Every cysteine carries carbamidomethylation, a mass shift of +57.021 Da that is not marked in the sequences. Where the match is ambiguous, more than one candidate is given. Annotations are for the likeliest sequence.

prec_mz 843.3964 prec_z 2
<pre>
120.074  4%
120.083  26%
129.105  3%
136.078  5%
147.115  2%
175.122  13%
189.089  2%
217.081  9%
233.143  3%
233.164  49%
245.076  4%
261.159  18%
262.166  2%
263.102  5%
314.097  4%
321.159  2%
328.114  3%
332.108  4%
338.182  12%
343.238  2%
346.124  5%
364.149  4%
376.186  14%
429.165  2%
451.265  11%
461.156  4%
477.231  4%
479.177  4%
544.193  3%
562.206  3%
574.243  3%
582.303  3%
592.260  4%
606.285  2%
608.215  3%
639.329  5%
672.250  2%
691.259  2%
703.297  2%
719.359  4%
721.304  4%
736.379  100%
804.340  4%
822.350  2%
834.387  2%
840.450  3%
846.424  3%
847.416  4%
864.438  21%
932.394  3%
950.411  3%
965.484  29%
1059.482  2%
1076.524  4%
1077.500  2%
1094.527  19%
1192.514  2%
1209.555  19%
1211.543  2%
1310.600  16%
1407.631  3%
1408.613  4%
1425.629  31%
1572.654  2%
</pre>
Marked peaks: {"y2": 338.182, "y3": 451.265, "y4": 582.303, "y5": 639.329, "y6": 736.379, "y7": 864.438, "y8": 965.484, "y9": 1094.527, "y10": 1209.555, "y11": 1310.600, "y12": 1425.629, "b2": 261.159, "b3": 376.186, "b4": 477.231, "b5": 592.260, "b6": 721.304, "b7": 822.350, "b8": 950.411, "y2-NH3": 321.159, "y6-NH3": 719.359, "y7-NH3": 847.416, "y9-H2O": 1076.524, "y9-NH3": 1077.500, "y12-NH3": 1408.613, "b6-H2O": 703.297, "b7-H2O": 804.340, "b8-H2O": 932.394, "a2": 233.164, "parent-H2O^2+": 834.387, "DT internal": 217.081, "DE internal": 245.076, "FD internal": 263.102, "DTD-H2O internal": 314.097, "TDE-H2O internal": 328.114, "DTD internal": 332.108, "TDE internal": 346.124, "FDT internal": 364.149, "FDTD internal": 479.177}
Call: LFDTDETQPGMIYR (99%)
Mass error: +0.9 ppm
Organism: Marchantia polymorpha
Order not shown by the fragments: L1-F2, Y13-R14

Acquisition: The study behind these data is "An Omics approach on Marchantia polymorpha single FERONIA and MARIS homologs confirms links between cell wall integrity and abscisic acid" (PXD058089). Sample source (organism): Marchantia polymorpha. The sample: run type: fraction series; material: thallus with rhizoids; pooled conditions: Tak-1, Tak-2, Mpfer-1, Mpmri-1; extract: strong cation exchange fractionation; fraction: SCX fraction 7. Protease for the digest: trypsin. Acquisition details: instrument Q Exactive Plus, fragmentation HCD.